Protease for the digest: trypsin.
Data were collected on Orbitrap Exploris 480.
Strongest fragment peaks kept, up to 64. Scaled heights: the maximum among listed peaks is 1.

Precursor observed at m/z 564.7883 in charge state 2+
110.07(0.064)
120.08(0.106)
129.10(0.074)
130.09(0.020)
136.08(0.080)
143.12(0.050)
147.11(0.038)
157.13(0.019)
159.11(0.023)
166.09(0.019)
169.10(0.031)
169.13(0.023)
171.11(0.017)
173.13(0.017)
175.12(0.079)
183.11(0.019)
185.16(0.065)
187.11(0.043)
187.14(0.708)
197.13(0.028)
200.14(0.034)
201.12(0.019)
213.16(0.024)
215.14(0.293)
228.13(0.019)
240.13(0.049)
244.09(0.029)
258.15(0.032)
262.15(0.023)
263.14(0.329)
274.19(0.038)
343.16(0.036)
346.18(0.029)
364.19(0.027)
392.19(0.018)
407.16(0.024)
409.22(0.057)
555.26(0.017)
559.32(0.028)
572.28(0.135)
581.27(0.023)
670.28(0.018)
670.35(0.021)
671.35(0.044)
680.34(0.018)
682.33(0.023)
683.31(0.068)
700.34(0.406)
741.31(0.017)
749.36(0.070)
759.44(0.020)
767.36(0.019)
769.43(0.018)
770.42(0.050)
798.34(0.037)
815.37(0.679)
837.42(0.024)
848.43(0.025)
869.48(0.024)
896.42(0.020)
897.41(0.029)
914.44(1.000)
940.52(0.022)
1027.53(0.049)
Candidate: TLVDQYFSR
How sure: 99%
Other contenders: none found
Mods: none | Chemical formula: C51H77N13O16 | Theoretical neutral mass: 1127.5611 Da | Intensity explained: 72% | Bonds covered: 7 of 8 | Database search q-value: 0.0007 | Precursor neutral mass: 1127.562 Da
Fragment ions:
110.07(0.064) "unknown"
120.08(0.106) "imm F"
129.10(0.074) "unknown"
130.09(0.020) "unknown"
136.08(0.080) "imm Y"
143.12(0.050) "unknown"
147.11(0.038) "unknown"
157.13(0.019) "unknown"
159.11(0.023) "unknown"
166.09(0.019) "unknown"
169.10(0.031) "unknown"
169.13(0.023) "unknown"
171.11(0.017) "unknown"
173.13(0.017) "unknown"
175.12(0.079) "y1"
183.11(0.019) "unknown"
185.16(0.065) "LV-CO internal"
187.11(0.043) "unknown"
187.14(0.708) "a2"
197.13(0.028) "b2-H2O"
200.14(0.034) "unknown"
201.12(0.019) "unknown"
213.16(0.024) "LV internal"
215.14(0.293) "b2"
228.13(0.019) "unknown"
240.13(0.049) "unknown"
244.09(0.029) "DQ internal"
258.15(0.032) "unknown"
262.15(0.023) "y2"
263.14(0.329) "unknown"
274.19(0.038) "unknown"
343.16(0.036) "VDQ internal"
346.18(0.029) "unknown"
364.19(0.027) "unknown"
392.19(0.018) "y3-NH3"
407.16(0.024) "DQY internal"
409.22(0.057) "y3"
555.26(0.017) "y4-NH3"
559.32(0.028) "unknown"
572.28(0.135) "y4"
581.27(0.023) "unknown"
670.28(0.018) "unknown"
670.35(0.021) "unknown"
671.35(0.044) "unknown"
680.34(0.018) "unknown"
682.33(0.023) "y5-H2O"
683.31(0.068) "y5-NH3"
700.34(0.406) "y5"
741.31(0.017) "unknown"
749.36(0.070) "unknown"
759.44(0.020) "unknown"
767.36(0.019) "unknown"
769.43(0.018) "unknown"
770.42(0.050) "unknown"
798.34(0.037) "y6-NH3"
815.37(0.679) "y6"
837.42(0.024) "unknown"
848.43(0.025) "unknown"
869.48(0.024) "unknown"
896.42(0.020) "y7-H2O"
897.41(0.029) "y7-NH3"
914.44(1.000) "y7"
940.52(0.022) "unknown"
1027.53(0.049) "unknown"